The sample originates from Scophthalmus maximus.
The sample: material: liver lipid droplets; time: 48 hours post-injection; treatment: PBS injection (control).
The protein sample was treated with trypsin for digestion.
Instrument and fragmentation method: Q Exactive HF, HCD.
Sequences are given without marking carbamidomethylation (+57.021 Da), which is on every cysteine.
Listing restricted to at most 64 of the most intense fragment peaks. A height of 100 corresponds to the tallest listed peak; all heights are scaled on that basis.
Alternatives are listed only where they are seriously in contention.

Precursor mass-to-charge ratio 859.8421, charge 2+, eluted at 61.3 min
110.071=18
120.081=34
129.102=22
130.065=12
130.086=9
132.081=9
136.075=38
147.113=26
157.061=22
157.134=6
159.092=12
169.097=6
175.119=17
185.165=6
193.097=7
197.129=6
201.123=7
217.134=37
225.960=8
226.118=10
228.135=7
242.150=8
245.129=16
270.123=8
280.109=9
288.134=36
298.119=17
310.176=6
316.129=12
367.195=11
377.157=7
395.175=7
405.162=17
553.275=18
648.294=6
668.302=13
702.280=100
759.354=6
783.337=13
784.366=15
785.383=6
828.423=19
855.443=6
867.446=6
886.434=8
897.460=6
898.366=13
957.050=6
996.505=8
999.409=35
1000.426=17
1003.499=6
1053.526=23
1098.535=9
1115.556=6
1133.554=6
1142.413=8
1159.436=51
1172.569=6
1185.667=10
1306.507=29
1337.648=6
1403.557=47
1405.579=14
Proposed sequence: EWPFCTDDDWGYK
Estimated confidence: 99%
Mass error: -1.3 ppm | Measured neutral mass: 1717.670 Da | Order taken from the database: E1-W2
Marked peaks: 147.113 -> y1, 310.176 -> y2, 367.195 -> y3, 553.275 -> y4, 668.302 -> y5, 783.337 -> y6, 898.366 -> y7, 999.409 -> y8, 1159.436 -> y9, 1306.507 -> y10, 1403.557 -> y11, 702.280 -> y11 2+, 316.129 -> b2, 129.102 -> y1-H2O, 130.086 -> y1-NH3, 1142.413 -> y9-NH3, 298.119 -> b2-H2O, 395.175 -> b3-H2O, 288.134 -> a2, 217.134 -> int(PF-CO), 245.129 -> int(PF), 405.162 -> int(PFC), 120.081 -> imm. F, 136.075 -> imm. Y, 159.092 -> imm. W